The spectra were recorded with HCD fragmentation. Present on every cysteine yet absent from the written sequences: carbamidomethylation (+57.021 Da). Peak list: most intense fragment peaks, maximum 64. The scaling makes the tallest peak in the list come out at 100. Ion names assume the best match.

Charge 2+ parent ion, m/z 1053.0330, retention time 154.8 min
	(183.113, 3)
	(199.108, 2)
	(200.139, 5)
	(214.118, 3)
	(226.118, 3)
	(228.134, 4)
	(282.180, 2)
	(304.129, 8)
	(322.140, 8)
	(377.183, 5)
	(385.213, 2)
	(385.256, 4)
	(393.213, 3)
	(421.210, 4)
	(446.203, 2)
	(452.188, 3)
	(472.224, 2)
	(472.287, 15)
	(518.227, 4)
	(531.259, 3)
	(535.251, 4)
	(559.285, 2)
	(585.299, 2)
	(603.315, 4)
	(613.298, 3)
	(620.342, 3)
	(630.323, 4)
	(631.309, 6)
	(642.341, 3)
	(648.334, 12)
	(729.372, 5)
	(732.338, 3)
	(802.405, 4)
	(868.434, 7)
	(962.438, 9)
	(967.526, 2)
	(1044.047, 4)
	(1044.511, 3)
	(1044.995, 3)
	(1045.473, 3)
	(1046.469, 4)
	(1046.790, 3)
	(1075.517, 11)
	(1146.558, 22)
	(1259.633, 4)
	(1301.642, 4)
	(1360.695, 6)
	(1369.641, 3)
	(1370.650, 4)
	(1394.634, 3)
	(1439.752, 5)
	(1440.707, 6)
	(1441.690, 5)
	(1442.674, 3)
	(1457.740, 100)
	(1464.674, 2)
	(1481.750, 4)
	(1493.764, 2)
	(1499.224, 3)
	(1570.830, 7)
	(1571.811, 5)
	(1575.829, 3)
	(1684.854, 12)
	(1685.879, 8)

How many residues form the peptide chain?
Residue count: 19.

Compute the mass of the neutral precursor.
By the relation M = (m/z − 1.00728) × 2, M is 2104.051 Da.

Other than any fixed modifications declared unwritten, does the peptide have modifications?
No reportable modification.

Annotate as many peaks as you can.
1457.740: y13; 1146.558: y10; 472.287: y4; 1684.854: y15; 648.334: b6; 1075.517: y9; 962.438: y8; 304.129: b3-H2O; 322.140: b3; 1570.830: y14; 1440.707: y13-NH3; 631.309: b6-NH3; 1360.695: y12; 200.139: internal NL-CO; 729.372: y13^2; 377.183: internal YVN; 421.210: b4; 518.227: b5-NH3; 228.134: internal NL; 1259.633: y11; 385.256: y3; 802.405: y7; 535.251: b5; 630.323: y11^2; 620.342: a6; 393.213: a4; 214.118: internal VN; 199.108: internal PT

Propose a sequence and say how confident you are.
ASYVNLPTIALCNTDSPLR, very strong, 99%

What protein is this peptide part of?
Small ribosomal subunit protein uS2B (RPSA2, A0A8I5KQE6), residues 137 to 155 (not unique: other genes encoding it, 1).

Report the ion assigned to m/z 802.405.
mz=802.405; ion=y7; description=the last 7 residues (NTDSPLR), charge 1+